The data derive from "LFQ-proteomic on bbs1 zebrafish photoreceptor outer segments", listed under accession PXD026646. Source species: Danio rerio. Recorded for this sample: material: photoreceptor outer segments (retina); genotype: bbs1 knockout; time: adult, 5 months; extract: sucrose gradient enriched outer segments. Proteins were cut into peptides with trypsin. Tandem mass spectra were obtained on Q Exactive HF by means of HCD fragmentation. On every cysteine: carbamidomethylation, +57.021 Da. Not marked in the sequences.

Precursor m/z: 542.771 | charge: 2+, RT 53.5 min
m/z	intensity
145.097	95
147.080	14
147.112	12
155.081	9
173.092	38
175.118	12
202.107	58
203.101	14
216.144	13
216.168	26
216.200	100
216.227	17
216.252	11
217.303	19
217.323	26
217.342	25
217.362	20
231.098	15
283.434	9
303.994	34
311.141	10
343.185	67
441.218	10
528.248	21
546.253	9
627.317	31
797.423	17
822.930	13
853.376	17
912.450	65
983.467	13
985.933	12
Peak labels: 147.11: y(1) +K; 441.22: y(3) +YM; 528.25: y(4) +S; 627.32: y(5) +V; 797.42: y(7) +GI; 912.45: y(8) +D; 173.09: b(2) +TA; 155.08: b(2)-H2O; 145.10: a(2)
First choice: TADGIVSYMK
Posterior probability: 99%
Modifications: none
Monoisotopic mass: 1083.5270 Da
Bonds covered: 6 of 9
From protein: Protein disulfide-isomerase (pdia7, Q6NXB9)
Species: Danio rerio
Measured neutral mass: 1083.527 Da